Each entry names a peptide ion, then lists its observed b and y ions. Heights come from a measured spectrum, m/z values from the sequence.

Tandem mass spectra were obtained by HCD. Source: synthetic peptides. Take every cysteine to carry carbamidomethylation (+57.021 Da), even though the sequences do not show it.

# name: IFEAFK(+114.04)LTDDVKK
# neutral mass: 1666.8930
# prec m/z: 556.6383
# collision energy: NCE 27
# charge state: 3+
147.113; I=4 = y1
261.160; I=21 = b2
275.208; I=5 = y2
353.193; I=1 = y6^2+
374.276; I=5 = y3
390.202; I=5 = b3
461.239; I=4 = b4
489.303; I=5 = y4
530.803; I=8 = y8^2+
604.330; I=26 = y5
608.308; I=1 = b5
639.856; I=31 = y10^2+
704.378; I=96 = y11^2+
705.378; I=33 = y6
777.912; I=100 = y12^2+
818.462; I=18 = y7
850.446; I=3 = b6
1060.600; I=5 = y8
1207.668; I=2 = y9
1278.705; I=2 = y10

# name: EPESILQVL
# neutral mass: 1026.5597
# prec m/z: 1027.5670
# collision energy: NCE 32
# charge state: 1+
132.102; I=16 = y1
227.103; I=58 = b2
231.170; I=10 = y2
356.145; I=19 = b3
359.229; I=13 = y3
443.177; I=74 = b4
472.313; I=13 = y4
556.261; I=100 = b5
669.345; I=97 = b6
797.404; I=71 = b7
896.472; I=39 = b8

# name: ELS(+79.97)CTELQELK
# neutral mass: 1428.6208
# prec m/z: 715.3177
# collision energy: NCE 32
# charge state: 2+
147.113; I=53 = y1
243.134; I=11 = b2
260.197; I=79 = y2
389.239; I=40 = y3
517.298; I=47 = y4
630.382; I=67 = y5
759.425; I=78 = y6
860.472; I=100 = y7
1020.503; I=22 = y8
1187.501; I=20 = y9

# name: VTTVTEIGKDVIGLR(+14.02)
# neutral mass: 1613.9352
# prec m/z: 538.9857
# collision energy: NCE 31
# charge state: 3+
189.135; I=6 = y1
201.123; I=32 = b2
236.666; I=1 = y4^2+
302.171; I=5 = b3
302.219; I=1 = y2
359.240; I=16 = y3
407.761; I=2 = y7^2+
436.272; I=5 = y8^2+
472.324; I=18 = y4
492.814; I=16 = y9^2+
557.335; I=8 = y10^2+
571.393; I=10 = y5
607.859; I=67 = y11^2+
657.393; I=30 = y12^2+
686.420; I=24 = y6
707.917; I=100 = y13^2+
758.441; I=55 = y14^2+
814.515; I=7 = y7
871.536; I=41 = y8
984.620; I=14 = y9
1044.557; I=2 = b10
1113.663; I=5 = y10
1214.710; I=10 = y11

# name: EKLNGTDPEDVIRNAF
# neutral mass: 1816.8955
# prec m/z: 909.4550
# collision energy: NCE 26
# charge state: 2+
166.086; I=4 = y1
258.145; I=8 = b2
371.229; I=21 = b3
485.272; I=8 = b4
507.267; I=12 = y4
620.352; I=4 = y5
643.341; I=4 = b6
719.420; I=18 = y6
724.344; I=3 = y13^2+
734.376; I=7 = b13^2+
758.368; I=63 = b7
791.397; I=8 = b14^2+
826.916; I=29 = b15^2+
834.447; I=8 = y7
844.934; I=7 = y15^2+
1060.542; I=100 = y9
1099.490; I=11 = b10
1175.569; I=14 = y10
1276.617; I=5 = y11
1333.638; I=12 = y12
1447.681; I=14 = y13
1560.765; I=10 = y14

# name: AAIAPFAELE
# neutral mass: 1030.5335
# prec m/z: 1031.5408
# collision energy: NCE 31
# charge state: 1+
143.081; I=2 = b2
148.060; I=6 = y1
256.166; I=48 = b3
261.145; I=17 = y2
327.203; I=23 = b4
390.187; I=3 = y3
424.255; I=7 = b5
571.324; I=13 = b6
642.361; I=9 = b7
705.345; I=100 = y6
771.404; I=22 = b8
776.383; I=22 = y7
884.488; I=5 = b9

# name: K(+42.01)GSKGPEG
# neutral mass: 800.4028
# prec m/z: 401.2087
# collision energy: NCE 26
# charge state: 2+
222.134; I=3 = b4^2+
250.645; I=14 = b5^2+
299.171; I=13 = b6^2+
302.135; I=5 = y3
359.156; I=4 = y4
363.693; I=12 = b7^2+
443.261; I=15 = b4
500.283; I=100 = b5
597.336; I=3 = b6
726.378; I=8 = b7

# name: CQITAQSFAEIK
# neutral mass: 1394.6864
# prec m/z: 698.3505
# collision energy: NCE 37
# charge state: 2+
147.113; I=21 = y1
260.197; I=21 = y2
289.096; I=100 = b2
389.239; I=7 = y3
402.181; I=15 = b3
460.277; I=17 = y4
503.228; I=2 = b4
574.265; I=2 = b5
607.345; I=10 = y5
694.377; I=16 = y6
789.356; I=1 = b7
822.436; I=6 = y7
893.473; I=13 = y8
994.520; I=21 = y9
1107.604; I=11 = y10

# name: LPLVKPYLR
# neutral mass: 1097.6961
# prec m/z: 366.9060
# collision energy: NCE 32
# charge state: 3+
175.119; I=11 = y1
211.144; I=43 = b2
274.663; I=13 = y4^2+
288.203; I=7 = y2
338.711; I=18 = y5^2+
388.245; I=5 = y6^2+
444.787; I=16 = y7^2+
451.266; I=11 = y3
493.313; I=10 = y8^2+
548.319; I=100 = y4
676.414; I=36 = y5
775.482; I=31 = y6
888.567; I=8 = y7

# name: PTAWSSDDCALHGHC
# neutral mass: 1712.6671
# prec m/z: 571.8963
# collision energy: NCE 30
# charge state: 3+
179.048; I=100 = y1
199.108; I=49 = b2
255.598; I=9 = y4^2+
270.145; I=19 = b3
316.107; I=16 = y2
373.129; I=25 = y3
427.673; I=12 = y7^2+
456.224; I=12 = b4
510.188; I=44 = y4
542.700; I=10 = y9^2+
586.216; I=21 = y10^2+
623.272; I=14 = y5
629.732; I=66 = y11^2+
694.309; I=27 = y6
722.772; I=46 = y12^2+
745.315; I=10 = b7
758.291; I=47 = y13^2+
808.814; I=29 = y14^2+
854.340; I=11 = y7
969.367; I=11 = y8
1171.426; I=13 = y10
1258.458; I=24 = y11

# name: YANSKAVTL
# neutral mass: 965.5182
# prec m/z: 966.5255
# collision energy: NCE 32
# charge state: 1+
235.108; I=26 = b2
349.151; I=33 = b3
436.183; I=34 = b4
531.350; I=17 = y5
564.278; I=33 = b5
635.315; I=100 = b6
732.425; I=12 = y7
734.383; I=73 = b7
835.431; I=12 = b8

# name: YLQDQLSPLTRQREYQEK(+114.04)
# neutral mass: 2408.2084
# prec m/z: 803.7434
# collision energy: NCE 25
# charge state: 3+
261.156; I=6 = y1
277.155; I=15 = b2
390.198; I=2 = y2
405.213; I=7 = b3
520.240; I=5 = b4
648.299; I=4 = b5
681.320; I=2 = y4
761.383; I=4 = b6
781.408; I=16 = y11^2+
824.924; I=45 = y12^2+
881.466; I=38 = y13^2+
945.495; I=35 = y14^2+
946.487; I=4 = b15^2+
1003.008; I=86 = y15^2+
1010.516; I=5 = b16^2+
1067.038; I=100 = y16^2+
1075.037; I=10 = b17^2+
1123.580; I=11 = y17^2+

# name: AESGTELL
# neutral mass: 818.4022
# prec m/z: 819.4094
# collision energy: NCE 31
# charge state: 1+
132.102; I=34 = y1
201.087; I=100 = b2
245.186; I=27 = y2
288.119; I=67 = b3
446.188; I=36 = b5
575.231; I=97 = b6
688.315; I=30 = b7

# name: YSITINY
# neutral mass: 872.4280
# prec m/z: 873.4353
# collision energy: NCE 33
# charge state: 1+
182.081; I=13 = y1
251.103; I=92 = b2
296.124; I=84 = y2
364.187; I=32 = b3
409.208; I=8 = y3
465.234; I=100 = b4
510.256; I=5 = y4
578.318; I=8 = b5
692.361; I=8 = b6